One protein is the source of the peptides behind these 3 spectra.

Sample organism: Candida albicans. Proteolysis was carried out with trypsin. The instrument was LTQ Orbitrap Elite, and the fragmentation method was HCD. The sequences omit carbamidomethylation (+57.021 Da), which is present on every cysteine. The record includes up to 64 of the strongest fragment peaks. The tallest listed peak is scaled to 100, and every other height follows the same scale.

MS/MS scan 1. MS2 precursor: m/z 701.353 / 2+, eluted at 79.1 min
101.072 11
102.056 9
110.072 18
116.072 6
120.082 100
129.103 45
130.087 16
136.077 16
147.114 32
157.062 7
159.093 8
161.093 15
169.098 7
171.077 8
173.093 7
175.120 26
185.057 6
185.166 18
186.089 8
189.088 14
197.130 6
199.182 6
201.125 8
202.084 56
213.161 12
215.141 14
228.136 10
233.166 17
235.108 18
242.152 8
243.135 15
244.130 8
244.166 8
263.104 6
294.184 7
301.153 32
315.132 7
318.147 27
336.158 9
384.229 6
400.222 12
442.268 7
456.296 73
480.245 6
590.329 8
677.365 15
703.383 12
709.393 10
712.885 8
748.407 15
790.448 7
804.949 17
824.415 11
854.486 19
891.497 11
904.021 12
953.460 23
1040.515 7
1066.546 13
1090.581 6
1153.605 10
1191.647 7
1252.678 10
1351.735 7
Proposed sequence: TSFLEDTKDAFK
How sure: 99%
Fragment ions:
imm. F 120.082
y1-H2O 129.103
y1 147.114
b3-H2O 318.147
y8 953.460
y1-NH3 130.087
a2 161.093
b2 189.088
y9 1066.546
y7 824.415
y6 709.393
imm. E 102.056
b3 336.158
b2-H2O 171.077
y5-H2O 590.329
y2 294.184
y4 480.245

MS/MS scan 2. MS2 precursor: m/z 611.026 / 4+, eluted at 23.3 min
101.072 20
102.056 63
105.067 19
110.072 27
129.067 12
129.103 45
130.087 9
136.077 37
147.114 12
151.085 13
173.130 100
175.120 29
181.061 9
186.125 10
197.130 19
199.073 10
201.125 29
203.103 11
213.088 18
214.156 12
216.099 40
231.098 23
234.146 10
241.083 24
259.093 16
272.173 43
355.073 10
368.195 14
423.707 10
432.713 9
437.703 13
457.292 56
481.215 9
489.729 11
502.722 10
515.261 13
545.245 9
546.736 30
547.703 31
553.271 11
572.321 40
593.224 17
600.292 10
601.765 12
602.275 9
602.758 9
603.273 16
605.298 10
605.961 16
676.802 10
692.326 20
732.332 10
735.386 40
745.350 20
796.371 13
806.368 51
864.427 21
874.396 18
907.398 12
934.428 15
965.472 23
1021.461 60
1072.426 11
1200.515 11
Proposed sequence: KRDDTEESQEEETEYDGKPR
How sure: 99%
Fragment ions:
imm. E 102.056
y4 457.292
y2 272.173
y6 735.386
y5 572.321
imm. Y 136.077
y1 175.120
y8 965.472
y7 864.427
b6 745.350
imm. Q 101.072
b7 874.396
y10-H2O++ 603.273
y6++ 368.195
b7++ 437.703
b4 515.261
b10-H2O 1200.515
y7-H2O++ 423.707
y11++ 676.802
y12-NH3++ 732.332
b8++ 481.215
y7++ 432.713
b9++ 545.245

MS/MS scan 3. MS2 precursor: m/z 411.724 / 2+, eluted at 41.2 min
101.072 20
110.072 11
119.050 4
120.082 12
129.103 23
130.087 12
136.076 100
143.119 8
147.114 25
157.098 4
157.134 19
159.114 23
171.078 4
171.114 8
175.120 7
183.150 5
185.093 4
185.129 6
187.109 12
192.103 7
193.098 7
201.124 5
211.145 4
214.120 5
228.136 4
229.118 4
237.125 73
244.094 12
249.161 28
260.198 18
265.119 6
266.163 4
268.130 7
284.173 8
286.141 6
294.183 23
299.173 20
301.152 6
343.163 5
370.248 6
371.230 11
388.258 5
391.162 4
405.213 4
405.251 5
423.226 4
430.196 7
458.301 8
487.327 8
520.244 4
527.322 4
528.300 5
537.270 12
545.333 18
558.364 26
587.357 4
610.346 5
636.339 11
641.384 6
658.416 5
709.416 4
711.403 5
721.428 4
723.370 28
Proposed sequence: VSVNEFK
How sure: 99%
Fragment ions:
y6 723.370
y1 147.114
y1-H2O 129.103
y2 294.183
a2 159.114
y1-NH3 130.087
imm. F 120.082
y4 537.270
b2 187.109
y5 636.339
int. SVNE 430.196
int. SVN 301.152
int. VNE 343.163
y3 423.226
y3-H2O 405.213
y4-NH3 520.244
int. NEF 391.162
Looks chimeric with: TYAVQLK, 2+, precursor 411.74. Ions: y2 260.198, b2 265.119, y3 388.258, y4 487.327, y5 558.364, y6 721.428

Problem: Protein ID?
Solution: Coatomer subunit beta (SEC26, Q5A6M6).

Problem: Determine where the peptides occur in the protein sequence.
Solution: VSVNEFK (18-24), KRDDTEESQEEETEYDGKPR (491-510), TSFLEDTKDAFK (634-645).

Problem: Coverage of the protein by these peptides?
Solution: 39/952 residues (4%).